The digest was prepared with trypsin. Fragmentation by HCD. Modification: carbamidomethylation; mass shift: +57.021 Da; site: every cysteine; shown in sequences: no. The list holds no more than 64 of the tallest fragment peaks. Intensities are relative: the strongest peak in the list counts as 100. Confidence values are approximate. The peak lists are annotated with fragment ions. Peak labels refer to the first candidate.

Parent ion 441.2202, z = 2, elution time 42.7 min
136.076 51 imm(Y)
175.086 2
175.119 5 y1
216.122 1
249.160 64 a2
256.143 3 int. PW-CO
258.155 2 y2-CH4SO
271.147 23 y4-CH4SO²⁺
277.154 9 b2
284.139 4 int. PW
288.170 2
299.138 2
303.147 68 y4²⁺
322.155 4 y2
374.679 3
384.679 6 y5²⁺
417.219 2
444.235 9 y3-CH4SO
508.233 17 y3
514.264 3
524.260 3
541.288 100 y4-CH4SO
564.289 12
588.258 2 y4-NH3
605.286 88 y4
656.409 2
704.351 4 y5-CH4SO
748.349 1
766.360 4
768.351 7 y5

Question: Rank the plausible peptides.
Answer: {"IYPWM(ox)R": 0.99}